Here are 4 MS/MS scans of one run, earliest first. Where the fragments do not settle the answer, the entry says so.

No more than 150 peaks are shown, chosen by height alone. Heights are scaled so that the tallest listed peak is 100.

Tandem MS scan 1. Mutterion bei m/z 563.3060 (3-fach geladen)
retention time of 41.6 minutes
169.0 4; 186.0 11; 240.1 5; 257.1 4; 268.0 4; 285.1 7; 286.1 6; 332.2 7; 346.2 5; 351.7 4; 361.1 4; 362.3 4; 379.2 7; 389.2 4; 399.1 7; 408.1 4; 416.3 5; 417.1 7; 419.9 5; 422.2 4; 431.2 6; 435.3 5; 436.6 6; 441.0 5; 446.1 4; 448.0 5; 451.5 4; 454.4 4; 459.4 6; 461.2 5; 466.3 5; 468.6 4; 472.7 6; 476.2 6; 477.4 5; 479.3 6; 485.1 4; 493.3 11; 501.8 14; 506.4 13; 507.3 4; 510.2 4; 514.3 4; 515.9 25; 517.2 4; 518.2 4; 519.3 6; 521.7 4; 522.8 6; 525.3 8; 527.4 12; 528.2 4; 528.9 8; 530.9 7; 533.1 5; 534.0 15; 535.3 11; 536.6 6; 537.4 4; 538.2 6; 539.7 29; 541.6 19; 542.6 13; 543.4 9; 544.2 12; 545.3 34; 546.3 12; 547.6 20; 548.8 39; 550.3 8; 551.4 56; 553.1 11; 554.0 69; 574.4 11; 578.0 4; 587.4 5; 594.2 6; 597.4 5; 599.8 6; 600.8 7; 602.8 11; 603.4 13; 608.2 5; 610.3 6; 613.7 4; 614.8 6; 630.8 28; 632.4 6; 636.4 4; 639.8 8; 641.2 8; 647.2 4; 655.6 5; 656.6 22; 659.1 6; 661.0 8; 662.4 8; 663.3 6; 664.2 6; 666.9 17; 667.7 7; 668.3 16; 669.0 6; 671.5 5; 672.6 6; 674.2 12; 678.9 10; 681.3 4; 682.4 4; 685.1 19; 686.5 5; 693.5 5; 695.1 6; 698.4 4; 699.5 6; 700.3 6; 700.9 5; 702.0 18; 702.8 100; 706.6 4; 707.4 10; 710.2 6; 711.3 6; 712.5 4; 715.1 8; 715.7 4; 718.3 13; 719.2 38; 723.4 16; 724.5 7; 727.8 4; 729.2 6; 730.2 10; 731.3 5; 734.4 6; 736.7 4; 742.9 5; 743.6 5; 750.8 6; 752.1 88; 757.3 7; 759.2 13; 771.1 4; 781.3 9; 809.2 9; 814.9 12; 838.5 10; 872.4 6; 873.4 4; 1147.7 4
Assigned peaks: no assignments
Best match: unidentified

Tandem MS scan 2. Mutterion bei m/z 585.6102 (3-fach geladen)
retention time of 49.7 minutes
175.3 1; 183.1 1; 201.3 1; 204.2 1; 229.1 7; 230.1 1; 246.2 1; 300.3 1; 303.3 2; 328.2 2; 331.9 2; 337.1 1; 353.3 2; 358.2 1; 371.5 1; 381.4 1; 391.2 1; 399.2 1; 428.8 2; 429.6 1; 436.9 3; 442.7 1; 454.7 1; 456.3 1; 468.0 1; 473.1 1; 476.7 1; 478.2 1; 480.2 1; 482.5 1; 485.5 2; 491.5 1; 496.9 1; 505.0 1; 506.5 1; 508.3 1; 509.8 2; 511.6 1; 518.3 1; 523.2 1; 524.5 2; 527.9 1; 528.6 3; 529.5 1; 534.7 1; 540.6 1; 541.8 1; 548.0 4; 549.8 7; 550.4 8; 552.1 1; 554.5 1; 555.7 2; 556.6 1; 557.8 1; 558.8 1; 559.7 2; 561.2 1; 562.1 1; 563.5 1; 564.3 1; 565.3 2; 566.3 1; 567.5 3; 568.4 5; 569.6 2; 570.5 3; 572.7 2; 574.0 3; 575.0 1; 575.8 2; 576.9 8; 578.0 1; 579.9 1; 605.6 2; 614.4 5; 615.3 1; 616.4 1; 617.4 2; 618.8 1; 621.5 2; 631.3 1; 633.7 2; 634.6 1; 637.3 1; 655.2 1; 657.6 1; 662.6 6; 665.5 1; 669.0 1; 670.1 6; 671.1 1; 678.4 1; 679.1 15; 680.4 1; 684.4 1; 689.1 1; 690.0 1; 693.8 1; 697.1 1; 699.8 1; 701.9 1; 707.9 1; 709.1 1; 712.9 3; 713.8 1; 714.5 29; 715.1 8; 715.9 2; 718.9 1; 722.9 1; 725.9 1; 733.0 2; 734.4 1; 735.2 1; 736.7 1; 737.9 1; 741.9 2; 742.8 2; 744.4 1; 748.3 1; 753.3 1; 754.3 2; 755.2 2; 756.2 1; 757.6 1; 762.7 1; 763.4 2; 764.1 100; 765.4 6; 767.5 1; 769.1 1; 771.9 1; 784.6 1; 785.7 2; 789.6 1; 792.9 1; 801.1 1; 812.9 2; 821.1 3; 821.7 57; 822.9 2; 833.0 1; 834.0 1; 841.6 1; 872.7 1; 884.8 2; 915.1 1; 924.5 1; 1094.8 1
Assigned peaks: 485.5 (y7++) | 549.8 (y8++) | 614.4 (y9++) | 679.1 (y10++) | 714.5 (y11++) | 764.1 (y12++) | 821.7 (y13++) | 229.1 (b2) | 328.2 (b3)
Best match: IDVAEEEK[+57.0215]YDMEVK
Estimated probability: 0.60
Other possibilities: IDVAEEEKYDME[+57.0215]VK 0.05; IDVAEEE[+57.0215]KYDMEVK 0.05; something else 0.30
Too few site-determining ions to place the modification firmly.

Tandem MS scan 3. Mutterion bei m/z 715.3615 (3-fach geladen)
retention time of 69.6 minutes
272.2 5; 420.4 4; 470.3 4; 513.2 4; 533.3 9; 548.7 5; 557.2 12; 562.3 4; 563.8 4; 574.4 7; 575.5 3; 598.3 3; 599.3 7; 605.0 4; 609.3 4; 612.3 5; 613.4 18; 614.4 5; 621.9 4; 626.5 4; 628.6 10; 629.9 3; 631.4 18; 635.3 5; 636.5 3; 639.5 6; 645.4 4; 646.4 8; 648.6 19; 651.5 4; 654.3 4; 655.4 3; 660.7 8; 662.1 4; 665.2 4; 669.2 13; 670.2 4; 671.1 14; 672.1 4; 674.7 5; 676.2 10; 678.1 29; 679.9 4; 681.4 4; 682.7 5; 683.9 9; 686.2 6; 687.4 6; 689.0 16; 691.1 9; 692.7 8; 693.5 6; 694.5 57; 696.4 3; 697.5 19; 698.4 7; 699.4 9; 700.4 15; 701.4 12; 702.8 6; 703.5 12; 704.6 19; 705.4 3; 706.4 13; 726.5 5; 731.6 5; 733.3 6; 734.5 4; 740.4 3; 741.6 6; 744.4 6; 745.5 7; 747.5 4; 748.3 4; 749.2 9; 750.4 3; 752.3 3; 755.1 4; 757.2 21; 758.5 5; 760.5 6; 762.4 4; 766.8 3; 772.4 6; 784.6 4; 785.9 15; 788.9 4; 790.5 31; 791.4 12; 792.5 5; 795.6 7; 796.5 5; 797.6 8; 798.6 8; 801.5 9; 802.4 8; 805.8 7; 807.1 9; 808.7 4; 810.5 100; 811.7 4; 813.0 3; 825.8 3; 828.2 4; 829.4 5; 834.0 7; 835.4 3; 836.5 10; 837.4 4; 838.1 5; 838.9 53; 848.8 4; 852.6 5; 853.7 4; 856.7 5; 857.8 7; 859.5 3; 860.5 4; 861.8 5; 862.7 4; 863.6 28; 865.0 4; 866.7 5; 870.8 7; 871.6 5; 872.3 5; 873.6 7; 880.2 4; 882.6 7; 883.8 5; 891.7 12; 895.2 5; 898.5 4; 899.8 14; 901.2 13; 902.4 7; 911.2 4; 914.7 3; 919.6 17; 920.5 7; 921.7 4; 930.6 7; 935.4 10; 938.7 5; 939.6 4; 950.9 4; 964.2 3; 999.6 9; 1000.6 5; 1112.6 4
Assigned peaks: no assignments
Best match: unassigned

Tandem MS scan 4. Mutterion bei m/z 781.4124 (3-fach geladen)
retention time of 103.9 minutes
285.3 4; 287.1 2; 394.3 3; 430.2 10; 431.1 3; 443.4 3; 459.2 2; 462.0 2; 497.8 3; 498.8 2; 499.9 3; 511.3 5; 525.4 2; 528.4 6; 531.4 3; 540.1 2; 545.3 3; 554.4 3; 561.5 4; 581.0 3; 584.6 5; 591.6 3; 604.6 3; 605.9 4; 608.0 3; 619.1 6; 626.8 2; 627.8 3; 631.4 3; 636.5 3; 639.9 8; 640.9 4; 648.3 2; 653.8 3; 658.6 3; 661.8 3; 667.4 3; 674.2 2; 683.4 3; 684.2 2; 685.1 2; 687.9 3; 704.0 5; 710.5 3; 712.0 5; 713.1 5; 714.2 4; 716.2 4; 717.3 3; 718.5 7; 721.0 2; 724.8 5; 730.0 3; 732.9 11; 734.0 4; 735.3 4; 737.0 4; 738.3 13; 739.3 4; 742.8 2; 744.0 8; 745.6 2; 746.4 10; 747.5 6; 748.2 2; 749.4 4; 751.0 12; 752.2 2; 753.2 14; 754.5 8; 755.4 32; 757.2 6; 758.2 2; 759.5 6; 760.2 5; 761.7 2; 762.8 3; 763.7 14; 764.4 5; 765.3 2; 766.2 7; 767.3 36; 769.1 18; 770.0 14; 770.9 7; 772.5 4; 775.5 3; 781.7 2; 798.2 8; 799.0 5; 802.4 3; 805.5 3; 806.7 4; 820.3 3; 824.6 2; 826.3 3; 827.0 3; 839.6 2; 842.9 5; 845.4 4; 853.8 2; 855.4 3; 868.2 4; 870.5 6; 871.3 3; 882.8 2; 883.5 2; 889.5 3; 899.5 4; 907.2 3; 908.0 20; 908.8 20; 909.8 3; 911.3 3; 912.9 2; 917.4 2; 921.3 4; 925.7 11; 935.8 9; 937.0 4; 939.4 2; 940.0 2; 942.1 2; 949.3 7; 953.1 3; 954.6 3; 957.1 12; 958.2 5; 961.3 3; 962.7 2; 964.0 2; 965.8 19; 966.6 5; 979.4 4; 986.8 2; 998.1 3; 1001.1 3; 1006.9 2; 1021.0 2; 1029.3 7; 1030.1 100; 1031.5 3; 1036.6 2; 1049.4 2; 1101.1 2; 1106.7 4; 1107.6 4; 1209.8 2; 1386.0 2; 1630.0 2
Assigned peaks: 430.2 (y4) | 545.3 (y5) | 908.0 (y17++) | 965.8 (y18++) | 285.3 (b2) | 957.1 (b18++) | 732.9 (b21+++) | 431.1 (y4 M+1)
Best match: [+43.0058]-LKGADPEDVITGAFKVLDPEGK
Estimated probability: 0.55
Other possibilities: LK[+43.0058]GADPEDVITGAFKVLDPEGK 0.30; something else 0.15
Too few site-determining ions to place the modification firmly.

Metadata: The sample comes from Mus musculus. For digestion, trypsin was used. The fragmentation method was CID, and the measurements were made on LTQ Orbitrap Elite. Expect fragment mass errors of up to 0.5 m/z.